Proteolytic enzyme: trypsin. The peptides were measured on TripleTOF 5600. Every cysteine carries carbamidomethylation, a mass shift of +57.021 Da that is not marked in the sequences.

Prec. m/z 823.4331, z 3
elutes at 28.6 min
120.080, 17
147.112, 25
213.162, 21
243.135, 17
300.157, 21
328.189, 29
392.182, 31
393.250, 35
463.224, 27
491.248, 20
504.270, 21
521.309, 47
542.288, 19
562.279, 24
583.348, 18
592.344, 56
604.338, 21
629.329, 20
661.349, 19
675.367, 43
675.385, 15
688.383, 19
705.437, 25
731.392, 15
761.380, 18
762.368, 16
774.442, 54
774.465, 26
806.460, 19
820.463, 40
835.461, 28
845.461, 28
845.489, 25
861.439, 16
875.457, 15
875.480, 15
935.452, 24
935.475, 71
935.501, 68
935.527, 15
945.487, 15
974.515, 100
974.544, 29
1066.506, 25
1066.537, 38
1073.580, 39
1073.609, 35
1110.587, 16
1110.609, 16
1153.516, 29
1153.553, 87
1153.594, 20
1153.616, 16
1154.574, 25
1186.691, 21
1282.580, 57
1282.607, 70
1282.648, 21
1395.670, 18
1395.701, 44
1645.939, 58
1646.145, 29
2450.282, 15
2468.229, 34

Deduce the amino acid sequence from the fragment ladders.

For the precursor at m/z 823.4331 in charge state 3+, the neutral mass is 2467.277 Da.

y series | from C-terminus | start H2O + H+ (19.018):
y1 147.112: +128.094 = K
y3 393.250: +246.138 = a gap that fits F + V (order open)
y4 521.309: +128.059 = Q
y5 592.344: +71.035 = A
y6 705.437: +113.093 = L/I
y7 820.463: +115.026 = D
y8 935.475: +115.012 = D
y10 1153.553: +218.078 = a gap that fits A + M(+15.99), or M + S (order open)
y11 1282.607: +129.054 = E
Interval from the last y ion to the full peptide (MH+): 1185.68 = a gap, left open

b series, read from the N-terminus, beginning at a proton (1.007):
b2 213.162: +212.155 = a gap that fits L/I + V (order open)
b3 328.189: +115.027 = D
b4 491.248: +163.059 = Y
b5 604.338: +113.090 = L/I
b6 675.367: +71.029 = A
b7 774.442: +99.075 = V
b8 845.489: +71.047 = A
b9 974.515: +129.026 = E
b10 1073.580: +99.065 = V

From b 1073.580, y 1282.607 and the neutral mass: 113.11 = L/I

Sequence with mass gaps: <212.155>DYLAVAEVLE<218.078>DDLAQ<246.138>K. Leu and Ile weigh the same, so both are written L.

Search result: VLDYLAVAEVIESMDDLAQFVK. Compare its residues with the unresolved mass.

VL weighs 212.152, for the gap of 212.155.
SM weighs 218.073, for the gap of 218.078.
FV weighs 246.137, for the gap of 246.138.
Calculated mass 2467.256 Da; observed 2467.277 Da.

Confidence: 99%
Identified fragments:
m/z 120.08: imm F
m/z 147.11: y1
m/z 213.16: b2
m/z 243.14: int(IE)
m/z 300.16: int(VAE)
m/z 328.19: b3
m/z 392.18: int(LDY)
m/z 393.25: y3
m/z 491.25: b4
m/z 521.31: y4
m/z 592.34: y5
m/z 604.34: b5
m/z 675.37: b6
m/z 705.44: y6
m/z 774.44: b7
m/z 820.46: y7
m/z 845.49: b8
m/z 935.48: y8
m/z 974.52: b9
m/z 1066.54: y9
m/z 1073.58: b10
m/z 1153.55: y10
m/z 1186.69: b11
m/z 1282.61: y11
m/z 1395.67: y12